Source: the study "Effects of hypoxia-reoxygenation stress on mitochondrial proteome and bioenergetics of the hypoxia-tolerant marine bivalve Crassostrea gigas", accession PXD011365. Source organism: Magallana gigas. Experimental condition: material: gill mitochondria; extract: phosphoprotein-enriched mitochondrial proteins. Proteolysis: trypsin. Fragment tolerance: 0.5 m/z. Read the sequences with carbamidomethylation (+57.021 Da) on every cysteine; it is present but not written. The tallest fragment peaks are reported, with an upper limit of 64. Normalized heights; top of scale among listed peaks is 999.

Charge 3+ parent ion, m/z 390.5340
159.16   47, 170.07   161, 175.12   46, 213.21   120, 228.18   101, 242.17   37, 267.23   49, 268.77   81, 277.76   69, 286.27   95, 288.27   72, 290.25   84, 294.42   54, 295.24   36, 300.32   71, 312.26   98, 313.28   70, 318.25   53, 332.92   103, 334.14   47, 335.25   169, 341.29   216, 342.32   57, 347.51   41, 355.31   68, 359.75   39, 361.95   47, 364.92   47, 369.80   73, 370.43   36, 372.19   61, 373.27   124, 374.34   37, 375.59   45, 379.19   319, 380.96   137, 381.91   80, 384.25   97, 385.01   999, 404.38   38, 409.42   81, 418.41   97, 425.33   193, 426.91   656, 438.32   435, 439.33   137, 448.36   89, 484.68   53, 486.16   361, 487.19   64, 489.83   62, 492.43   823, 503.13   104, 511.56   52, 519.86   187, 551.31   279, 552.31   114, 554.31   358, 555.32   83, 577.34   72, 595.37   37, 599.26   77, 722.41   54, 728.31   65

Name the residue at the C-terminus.
R, arginine.

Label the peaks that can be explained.
ion	m/z
y1	175.12
y3++	213.21
y4++	277.76
a2	290.25
y2	312.26
b2	318.25
y6++	369.80
b6++	373.27
y3	425.33
y7++	426.91
y8++	492.43
b4	503.13
y4	554.31
y4 isotope	555.32

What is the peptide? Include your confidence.
WMNAIELHR
Assignment confidence: 99%